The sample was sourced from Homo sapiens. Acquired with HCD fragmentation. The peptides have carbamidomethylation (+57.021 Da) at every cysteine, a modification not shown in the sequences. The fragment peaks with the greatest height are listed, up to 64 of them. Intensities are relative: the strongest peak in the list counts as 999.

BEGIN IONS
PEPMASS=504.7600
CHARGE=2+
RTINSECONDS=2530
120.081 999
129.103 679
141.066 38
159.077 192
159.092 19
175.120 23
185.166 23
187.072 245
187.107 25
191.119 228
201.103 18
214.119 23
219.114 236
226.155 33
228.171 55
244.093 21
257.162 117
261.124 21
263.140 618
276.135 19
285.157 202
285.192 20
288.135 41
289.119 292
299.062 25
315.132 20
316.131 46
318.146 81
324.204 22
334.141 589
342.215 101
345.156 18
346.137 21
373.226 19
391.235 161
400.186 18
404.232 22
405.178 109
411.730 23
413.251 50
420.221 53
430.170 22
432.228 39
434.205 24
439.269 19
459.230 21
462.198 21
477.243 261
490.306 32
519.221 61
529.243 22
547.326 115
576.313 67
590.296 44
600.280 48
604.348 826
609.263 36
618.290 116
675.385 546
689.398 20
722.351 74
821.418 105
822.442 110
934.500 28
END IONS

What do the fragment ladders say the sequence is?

Given a precursor m/z of 504.7600 and a charge of 2+, the neutral mass equals 1007.505 Da.

y series, read from the C-terminus, starting from water plus a proton (19.018):
y2 263.140: +244.122 = maybe F + P, or L/I + M; order not shown
y3 391.235: +128.095 = K
y4 490.306: +99.071 = V
y5 547.326: +57.020 = G
y6 604.348: +57.022 = G
y7 675.385: +71.037 = A
Gap between the last y ion and the whole peptide (MH+): 333.13 = maybe M(+15.99) + W; order not shown

b series from the N-terminal end, starting value H+ (1.007):
b? 187.072: +186.065 = maybe W, or A + D, or E + G; order not shown
b? 334.141: +147.069 = F
b? 405.178: +71.037 = A
b? 462.198: +57.020 = G
b? 519.221: +57.023 = G
b? 618.290: +99.069 = V
Last b ion to MH+ minus water: 372.21 = a gap (residues unknown)

The steps fix {186.065}FAGGVK{244.122}, where a mass stands for residues that they leave open.

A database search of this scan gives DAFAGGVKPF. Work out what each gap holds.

DA accounts for the 186.065 gap (calc. 186.064).
PF accounts for the 244.122 gap (calc. 244.121).
Calculated mass 1007.508 Da; observed 1007.505 Da.

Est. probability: 99%
Annotation: 120.081 -> imm F, 159.077 -> a2, 187.072 -> b2, 191.119 -> int. AF-CO, 214.119 -> int. GGV, 219.114 -> int. AF, 226.155 -> int. KP, 228.171 -> int. VK, 263.140 -> y2, 276.135 -> int. FAG, 285.157 -> int. AGGV, 285.192 -> int. GVK, 316.131 -> b3-H2O, 334.141 -> b3, 342.215 -> int. GGVK, 373.226 -> y3-H2O, 391.235 -> y3, 405.178 -> b4, 411.730 -> y8^2, 434.205 -> a5, 462.198 -> b5, 490.306 -> y4, 519.221 -> b6, 547.326 -> y5, 590.296 -> a7, 600.280 -> b7-H2O, 604.348 -> y6, 618.290 -> b7, 675.385 -> y7